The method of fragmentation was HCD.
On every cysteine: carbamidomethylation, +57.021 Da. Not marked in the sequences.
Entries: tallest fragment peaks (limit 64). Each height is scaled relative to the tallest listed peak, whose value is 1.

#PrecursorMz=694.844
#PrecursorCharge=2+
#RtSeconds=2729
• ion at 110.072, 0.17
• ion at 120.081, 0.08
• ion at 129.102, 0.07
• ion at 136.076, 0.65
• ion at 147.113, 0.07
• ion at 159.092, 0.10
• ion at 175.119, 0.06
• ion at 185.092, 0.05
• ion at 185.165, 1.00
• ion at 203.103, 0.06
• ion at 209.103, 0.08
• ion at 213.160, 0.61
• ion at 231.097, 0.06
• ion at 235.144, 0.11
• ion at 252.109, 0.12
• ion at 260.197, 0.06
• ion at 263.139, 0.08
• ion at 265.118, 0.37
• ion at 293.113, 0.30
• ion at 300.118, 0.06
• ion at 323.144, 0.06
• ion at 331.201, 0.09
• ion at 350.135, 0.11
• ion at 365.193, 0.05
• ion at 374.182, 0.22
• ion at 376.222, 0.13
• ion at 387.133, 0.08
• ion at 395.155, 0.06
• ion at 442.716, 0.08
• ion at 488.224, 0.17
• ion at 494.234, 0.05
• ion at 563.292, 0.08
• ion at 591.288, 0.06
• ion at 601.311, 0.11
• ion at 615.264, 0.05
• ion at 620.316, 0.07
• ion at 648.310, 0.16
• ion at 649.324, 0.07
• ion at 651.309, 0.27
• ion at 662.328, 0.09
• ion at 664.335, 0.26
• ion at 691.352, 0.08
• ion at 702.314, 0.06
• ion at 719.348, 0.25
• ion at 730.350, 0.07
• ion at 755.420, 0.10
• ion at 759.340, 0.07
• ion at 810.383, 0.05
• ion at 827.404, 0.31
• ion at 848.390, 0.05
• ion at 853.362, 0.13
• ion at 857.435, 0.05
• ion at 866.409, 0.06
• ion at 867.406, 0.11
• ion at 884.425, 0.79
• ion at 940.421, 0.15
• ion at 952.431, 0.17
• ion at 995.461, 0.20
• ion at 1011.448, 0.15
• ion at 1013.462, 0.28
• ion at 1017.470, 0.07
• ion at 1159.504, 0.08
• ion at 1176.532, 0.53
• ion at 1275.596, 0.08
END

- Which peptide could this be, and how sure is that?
  IVYEGPELNHAF, high

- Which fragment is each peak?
  m/z 110.072: H immonium
m/z 120.081: F immonium
m/z 136.076: Y immonium
m/z 185.165: a2
m/z 209.103: HA internal
m/z 213.160: b2
m/z 235.144: VY-CO internal
m/z 252.109: NH internal
m/z 263.139: VY internal
m/z 265.118: YE-CO internal
m/z 293.113: YE internal
m/z 323.144: NHA internal
m/z 350.135: YEG internal
m/z 365.193: LNH internal
m/z 374.182: y3
m/z 376.222: b3
m/z 442.716: y8++
m/z 488.224: y4
m/z 494.234: ELNH internal
m/z 591.288: PELNH internal
m/z 601.311: y5
m/z 662.328: PELNHA internal
m/z 730.350: y6
m/z 810.383: y7-NH3
m/z 827.404: y7
m/z 866.409: y8-H2O
m/z 867.406: y8-NH3
m/z 884.425: y8
m/z 995.461: y9-H2O
m/z 1013.462: y9
m/z 1159.504: y10-NH3
m/z 1176.532: y10
m/z 1275.596: y11

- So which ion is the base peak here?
  m/z 185.165 is identified as a2, representing the first 2 residues (IV), charge 1+, minus CO.

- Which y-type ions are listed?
  y3, y4, y5, y6, y7, y8, y9, y10 and y11.

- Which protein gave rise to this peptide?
  Prolow-density lipoprotein receptor-related protein 1 (LRP1, Q07954), residues 735 to 746.

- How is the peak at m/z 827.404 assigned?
  m/z 827.404 is assigned as y7, that is, the last 7 residues (PELNHAF), charge 1+.